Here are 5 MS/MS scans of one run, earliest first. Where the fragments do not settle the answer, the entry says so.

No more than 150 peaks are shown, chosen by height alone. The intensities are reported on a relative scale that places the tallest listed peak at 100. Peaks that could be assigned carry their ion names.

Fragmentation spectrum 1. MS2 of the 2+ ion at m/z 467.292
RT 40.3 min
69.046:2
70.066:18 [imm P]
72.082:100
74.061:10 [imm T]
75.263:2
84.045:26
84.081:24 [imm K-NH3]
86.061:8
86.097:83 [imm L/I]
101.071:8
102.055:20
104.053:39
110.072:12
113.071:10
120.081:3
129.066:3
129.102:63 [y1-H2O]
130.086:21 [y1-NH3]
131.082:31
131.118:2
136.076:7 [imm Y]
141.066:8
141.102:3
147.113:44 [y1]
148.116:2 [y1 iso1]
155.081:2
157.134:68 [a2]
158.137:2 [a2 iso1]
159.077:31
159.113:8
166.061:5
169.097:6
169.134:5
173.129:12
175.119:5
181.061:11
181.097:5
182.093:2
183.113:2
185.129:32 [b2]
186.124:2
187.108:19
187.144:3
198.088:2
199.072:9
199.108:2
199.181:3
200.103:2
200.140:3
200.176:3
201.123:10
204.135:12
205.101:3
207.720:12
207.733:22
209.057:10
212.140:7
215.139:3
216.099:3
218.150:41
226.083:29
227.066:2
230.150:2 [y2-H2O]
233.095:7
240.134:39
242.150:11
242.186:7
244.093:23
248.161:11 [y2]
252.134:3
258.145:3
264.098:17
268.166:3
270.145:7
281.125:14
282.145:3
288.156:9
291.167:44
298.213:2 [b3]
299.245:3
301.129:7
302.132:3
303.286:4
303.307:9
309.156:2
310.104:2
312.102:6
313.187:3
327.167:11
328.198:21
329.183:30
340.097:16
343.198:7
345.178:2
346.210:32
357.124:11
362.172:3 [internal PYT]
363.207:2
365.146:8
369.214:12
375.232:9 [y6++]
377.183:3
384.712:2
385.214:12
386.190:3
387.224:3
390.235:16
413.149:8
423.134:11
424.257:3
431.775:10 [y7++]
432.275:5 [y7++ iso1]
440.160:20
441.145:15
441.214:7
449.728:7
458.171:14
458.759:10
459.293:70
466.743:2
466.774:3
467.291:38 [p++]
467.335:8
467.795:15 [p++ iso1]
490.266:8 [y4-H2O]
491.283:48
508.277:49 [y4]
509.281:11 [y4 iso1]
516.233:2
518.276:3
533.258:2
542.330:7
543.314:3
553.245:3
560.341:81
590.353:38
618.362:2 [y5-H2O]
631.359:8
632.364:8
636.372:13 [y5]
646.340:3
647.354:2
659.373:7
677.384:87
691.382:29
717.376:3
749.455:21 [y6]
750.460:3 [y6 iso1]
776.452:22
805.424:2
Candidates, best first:
  ALLKPYTK | 0.85
PTMs: none; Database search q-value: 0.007; Source protein: Polynucleotide 5'-hydroxyl-kinase NOL9 (Nol9, Q3TZX8); Protein positions: 216-223
Probably mixed in: GTVSVTVSGK, 2+, precursor 467.76. Ions: b2 159.077, y2 204.135, b3 258.145, y3 291.167, b4 345.178, y4 390.235, y5 491.283, y6 590.353, y7 677.384, y8 776.452

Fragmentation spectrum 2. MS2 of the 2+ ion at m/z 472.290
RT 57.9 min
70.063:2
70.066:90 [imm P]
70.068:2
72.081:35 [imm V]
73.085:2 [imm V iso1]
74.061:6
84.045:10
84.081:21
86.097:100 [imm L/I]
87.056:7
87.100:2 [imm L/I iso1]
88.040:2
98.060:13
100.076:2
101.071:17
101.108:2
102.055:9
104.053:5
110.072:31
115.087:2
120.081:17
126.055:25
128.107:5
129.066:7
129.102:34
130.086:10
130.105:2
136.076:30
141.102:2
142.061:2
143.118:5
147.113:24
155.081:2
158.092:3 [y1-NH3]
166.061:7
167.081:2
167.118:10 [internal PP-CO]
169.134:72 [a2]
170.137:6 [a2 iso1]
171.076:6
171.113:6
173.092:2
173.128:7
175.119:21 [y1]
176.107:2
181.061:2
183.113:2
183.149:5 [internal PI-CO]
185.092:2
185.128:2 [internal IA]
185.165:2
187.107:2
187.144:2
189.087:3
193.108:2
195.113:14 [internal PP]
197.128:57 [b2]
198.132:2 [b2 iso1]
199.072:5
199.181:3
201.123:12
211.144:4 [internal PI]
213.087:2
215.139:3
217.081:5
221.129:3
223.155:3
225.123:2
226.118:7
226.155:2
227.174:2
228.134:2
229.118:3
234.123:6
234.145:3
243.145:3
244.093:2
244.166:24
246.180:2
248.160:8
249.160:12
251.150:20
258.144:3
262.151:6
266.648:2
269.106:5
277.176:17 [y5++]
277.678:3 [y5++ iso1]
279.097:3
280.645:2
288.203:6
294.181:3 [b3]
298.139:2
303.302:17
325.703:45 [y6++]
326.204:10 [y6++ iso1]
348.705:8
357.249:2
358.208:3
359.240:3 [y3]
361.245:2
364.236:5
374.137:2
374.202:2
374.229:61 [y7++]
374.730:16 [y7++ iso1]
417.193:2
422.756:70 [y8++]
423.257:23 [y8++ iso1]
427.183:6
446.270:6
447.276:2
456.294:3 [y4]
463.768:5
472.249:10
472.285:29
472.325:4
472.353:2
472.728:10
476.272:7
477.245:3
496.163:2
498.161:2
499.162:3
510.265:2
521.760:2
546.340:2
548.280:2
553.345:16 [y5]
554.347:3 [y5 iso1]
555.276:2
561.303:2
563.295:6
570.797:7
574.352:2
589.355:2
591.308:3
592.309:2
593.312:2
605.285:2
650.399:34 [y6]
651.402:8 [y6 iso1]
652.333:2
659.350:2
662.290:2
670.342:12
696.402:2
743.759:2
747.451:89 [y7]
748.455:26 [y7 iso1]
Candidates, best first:
  VPPPPPIAR | 0.95
PTMs: none; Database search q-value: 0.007; Source protein: Heterogeneous nuclear ribonucleoproteins C1/C2 (Hnrnpc, Q9Z204); Protein positions: 143-151

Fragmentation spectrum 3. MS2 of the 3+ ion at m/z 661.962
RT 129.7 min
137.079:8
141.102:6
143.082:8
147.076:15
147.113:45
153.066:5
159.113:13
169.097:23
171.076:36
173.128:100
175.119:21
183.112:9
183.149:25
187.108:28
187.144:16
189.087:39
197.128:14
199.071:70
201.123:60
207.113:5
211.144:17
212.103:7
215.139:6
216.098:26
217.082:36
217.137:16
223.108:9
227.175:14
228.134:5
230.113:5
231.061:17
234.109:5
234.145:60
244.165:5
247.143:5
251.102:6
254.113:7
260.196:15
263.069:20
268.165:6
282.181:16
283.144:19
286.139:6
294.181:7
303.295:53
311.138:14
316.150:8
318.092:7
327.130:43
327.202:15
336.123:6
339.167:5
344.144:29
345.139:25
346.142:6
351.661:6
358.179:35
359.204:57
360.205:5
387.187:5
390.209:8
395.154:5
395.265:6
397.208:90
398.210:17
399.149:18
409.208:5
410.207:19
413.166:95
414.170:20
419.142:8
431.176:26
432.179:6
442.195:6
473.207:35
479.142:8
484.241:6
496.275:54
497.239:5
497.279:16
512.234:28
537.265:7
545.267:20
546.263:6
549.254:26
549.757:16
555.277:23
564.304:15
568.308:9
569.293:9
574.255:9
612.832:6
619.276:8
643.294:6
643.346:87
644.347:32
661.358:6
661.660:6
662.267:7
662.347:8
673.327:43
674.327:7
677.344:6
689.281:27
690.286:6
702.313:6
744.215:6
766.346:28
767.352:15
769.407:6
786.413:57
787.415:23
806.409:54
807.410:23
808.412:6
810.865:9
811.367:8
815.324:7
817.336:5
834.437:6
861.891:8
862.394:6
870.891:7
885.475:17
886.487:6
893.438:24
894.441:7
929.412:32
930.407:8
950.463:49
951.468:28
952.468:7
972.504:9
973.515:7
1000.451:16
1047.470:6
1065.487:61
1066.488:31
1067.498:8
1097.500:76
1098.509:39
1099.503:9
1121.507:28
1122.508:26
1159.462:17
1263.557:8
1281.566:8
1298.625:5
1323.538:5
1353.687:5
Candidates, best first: no reliable match

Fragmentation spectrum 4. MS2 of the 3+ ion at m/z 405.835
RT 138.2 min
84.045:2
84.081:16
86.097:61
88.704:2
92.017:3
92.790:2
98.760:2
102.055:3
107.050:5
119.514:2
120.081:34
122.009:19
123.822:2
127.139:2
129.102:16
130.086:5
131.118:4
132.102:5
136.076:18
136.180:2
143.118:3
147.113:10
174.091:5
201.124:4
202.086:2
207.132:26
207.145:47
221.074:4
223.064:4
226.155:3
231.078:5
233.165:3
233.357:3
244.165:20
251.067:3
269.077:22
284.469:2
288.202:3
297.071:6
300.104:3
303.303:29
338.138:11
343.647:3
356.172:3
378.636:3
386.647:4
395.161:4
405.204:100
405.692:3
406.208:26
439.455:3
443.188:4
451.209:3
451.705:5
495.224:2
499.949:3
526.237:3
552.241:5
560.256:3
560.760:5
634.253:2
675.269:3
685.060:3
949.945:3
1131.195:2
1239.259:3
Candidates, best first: no reliable match

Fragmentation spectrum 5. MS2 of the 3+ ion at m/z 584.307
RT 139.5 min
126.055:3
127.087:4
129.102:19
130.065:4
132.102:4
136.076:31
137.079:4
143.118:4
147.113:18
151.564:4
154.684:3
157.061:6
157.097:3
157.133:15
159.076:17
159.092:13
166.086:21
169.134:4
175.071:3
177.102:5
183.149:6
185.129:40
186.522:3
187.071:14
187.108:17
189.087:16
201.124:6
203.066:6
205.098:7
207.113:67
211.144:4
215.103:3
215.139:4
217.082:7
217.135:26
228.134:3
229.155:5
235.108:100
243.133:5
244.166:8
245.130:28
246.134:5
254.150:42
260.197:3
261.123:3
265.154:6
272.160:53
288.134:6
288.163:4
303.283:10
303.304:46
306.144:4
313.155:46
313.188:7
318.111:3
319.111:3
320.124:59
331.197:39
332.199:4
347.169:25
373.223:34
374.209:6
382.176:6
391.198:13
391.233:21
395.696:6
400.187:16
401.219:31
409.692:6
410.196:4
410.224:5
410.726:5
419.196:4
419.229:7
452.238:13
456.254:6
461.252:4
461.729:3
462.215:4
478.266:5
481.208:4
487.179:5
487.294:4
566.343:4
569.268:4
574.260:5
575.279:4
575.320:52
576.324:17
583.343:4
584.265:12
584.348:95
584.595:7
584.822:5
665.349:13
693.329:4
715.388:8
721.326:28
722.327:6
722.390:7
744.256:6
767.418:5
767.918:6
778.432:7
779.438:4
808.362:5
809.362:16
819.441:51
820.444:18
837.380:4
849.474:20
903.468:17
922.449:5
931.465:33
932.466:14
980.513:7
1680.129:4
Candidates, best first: unidentified

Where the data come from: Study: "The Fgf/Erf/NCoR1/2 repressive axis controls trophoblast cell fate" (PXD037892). The sample was prepared from Mus musculus. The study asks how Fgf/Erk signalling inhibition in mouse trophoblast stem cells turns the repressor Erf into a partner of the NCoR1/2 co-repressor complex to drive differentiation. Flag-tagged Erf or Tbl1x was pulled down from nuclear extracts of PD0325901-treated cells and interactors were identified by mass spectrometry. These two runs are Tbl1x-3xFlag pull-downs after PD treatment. Conditions of this sample: strain: TSGFP trophoblast stem cell line; material: trophoblast stem cells; genotype: Tbl1x-3xFlag overexpression; treatment: PD0325901; dose: 3 µM; extract: anti-FLAG co-immunoprecipitation of nuclear extract, on-bead digest; method: Q Exactive HF. Enzyme used for proteolysis: trypsin. Peptides were fragmented with HCD.